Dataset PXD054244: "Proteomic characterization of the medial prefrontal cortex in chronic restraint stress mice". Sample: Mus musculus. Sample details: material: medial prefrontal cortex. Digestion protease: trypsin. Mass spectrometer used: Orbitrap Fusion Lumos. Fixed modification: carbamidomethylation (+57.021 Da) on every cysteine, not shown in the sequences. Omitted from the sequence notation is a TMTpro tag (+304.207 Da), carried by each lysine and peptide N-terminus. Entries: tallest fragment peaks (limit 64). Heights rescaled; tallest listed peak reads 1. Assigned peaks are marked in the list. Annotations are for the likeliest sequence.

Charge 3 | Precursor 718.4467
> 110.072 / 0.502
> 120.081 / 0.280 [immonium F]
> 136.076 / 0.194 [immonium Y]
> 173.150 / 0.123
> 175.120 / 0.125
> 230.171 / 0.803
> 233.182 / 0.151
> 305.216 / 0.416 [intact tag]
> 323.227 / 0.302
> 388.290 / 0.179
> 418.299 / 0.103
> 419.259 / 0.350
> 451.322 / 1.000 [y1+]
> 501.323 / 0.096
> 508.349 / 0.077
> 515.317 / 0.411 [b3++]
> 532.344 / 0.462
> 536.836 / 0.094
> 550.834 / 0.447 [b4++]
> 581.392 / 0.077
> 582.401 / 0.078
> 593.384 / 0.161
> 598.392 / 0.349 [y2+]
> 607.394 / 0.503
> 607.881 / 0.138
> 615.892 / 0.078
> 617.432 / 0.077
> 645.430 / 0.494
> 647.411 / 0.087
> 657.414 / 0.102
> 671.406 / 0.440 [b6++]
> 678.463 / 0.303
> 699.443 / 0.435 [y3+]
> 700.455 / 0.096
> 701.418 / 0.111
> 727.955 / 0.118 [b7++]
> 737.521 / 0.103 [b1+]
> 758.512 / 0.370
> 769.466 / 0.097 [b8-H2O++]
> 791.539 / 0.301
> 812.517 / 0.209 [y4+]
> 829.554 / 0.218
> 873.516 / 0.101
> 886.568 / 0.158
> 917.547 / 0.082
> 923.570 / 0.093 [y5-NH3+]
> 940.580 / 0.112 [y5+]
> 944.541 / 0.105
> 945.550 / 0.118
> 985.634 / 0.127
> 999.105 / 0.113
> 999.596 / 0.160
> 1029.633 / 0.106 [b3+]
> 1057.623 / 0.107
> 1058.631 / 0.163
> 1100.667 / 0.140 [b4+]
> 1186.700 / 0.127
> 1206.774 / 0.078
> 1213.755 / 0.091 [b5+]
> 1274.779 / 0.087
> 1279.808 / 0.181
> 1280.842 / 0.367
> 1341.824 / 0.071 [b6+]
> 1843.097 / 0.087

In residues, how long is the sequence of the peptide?
A total of 10 residues.

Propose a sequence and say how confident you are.
  KYEAIQLTFK - 99%

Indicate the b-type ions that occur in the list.
b1, b3, b4, b5, b6 and b7.

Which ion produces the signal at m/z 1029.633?
The annotation at m/z 1029.633 is b3+, which stands for the first 3 residues (KYE), charge 1+.

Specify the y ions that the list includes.
y1, y2, y3, y4 and y5.

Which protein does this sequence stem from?
Structural maintenance of chromosomes protein 3 (Smc3, Q9CW03), residues 1025 to 1034.